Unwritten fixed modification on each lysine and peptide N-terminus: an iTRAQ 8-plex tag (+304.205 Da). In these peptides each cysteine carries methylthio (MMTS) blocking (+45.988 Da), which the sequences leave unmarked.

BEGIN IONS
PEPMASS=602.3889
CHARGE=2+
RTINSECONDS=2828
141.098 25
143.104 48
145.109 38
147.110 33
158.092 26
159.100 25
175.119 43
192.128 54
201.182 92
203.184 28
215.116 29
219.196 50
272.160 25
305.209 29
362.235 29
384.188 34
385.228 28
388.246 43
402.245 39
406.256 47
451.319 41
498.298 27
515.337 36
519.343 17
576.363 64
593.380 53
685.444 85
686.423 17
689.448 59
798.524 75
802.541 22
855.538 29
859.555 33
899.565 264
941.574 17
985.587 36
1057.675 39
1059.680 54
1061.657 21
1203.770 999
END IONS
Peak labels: 158.092 [y1-NH3] | 175.119 [y1] | 215.116 [y2-NH3] | 402.245 [y4] | 406.256 [b1] | 498.298 [y5-NH3] | 515.337 [y5] | 519.343 [b2] | 576.363 [b3] | 593.380 [parent-H2O^2] | 685.444 [y7] | 689.448 [b4] | 798.524 [y8] | 802.541 [b5] | 859.555 [b6] | 1203.770 [parent]
Plausible peptides: {"TLGILGLGR": "likely, 80%", "TLGIIGLGR": "long shot, 20%"}
Leucine and isoleucine cannot be told apart here.

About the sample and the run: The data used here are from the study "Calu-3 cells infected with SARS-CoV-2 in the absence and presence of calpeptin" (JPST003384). Organism of origin: Homo sapiens. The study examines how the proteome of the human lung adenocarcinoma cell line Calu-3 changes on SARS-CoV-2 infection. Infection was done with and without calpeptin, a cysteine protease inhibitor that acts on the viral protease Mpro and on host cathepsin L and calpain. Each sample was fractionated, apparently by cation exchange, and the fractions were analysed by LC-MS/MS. Sample details: strain: Calu-3; material: cells. Protease for the digest: trypsin. Mass spectrometer used: TripleTOF 5600.